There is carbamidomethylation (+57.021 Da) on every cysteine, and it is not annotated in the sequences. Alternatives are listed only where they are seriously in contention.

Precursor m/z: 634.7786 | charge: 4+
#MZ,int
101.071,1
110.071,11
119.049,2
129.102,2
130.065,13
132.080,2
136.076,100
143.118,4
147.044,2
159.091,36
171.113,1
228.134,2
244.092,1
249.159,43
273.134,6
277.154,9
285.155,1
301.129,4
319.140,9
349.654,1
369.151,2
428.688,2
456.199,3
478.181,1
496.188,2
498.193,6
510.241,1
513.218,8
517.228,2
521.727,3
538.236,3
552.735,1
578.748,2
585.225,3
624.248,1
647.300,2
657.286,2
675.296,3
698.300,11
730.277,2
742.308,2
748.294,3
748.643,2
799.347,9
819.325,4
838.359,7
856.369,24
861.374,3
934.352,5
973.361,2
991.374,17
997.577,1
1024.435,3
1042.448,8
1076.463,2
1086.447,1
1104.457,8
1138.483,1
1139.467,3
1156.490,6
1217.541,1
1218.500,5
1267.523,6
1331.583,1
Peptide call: YLSGSHESYADGINWGTGQGHHY
Assignment confidence: very strong, 99%
Calculated mass: 2535.0840 Da
Intensity explained: 75%
Bond coverage: 12 of 22
Observed mass: 2535.085 Da
Peak assignments: 319.140 [y2]; 456.199 [y3]; 513.218 [y4]; 698.300 [y6]; 349.654 [y6++]; 799.347 [y7]; 856.369 [y8]; 428.688 [y8++]; 1042.448 [y9]; 521.727 [y9++]; 1156.490 [y10]; 578.748 [y10++]; 838.359 [y15++]; 277.154 [b2]; 861.374 [b8]; 1024.435 [b9]; 1267.523 [b12]; 301.129 [y2-H2O]; 624.248 [y5-NH3]; 1138.483 [y10-H2O]; 1139.467 [y10-NH3]; 249.159 [a2]; 143.118 [int GI-CO]; 171.113 [int GI]; 228.134 [int IN]; 244.092 [int ADG]; 285.155 [int GIN]; 369.151 [int SGSH]; 101.071 [Q immonium]; 110.071 [H immonium]; 136.076 [Y immonium]; 159.091 [W immonium]

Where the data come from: The sample under study is from Mus musculus. Sample conditions: material: blood plasma. Proteins were cut into peptides with trypsin. Fragmentation was carried out by HCD.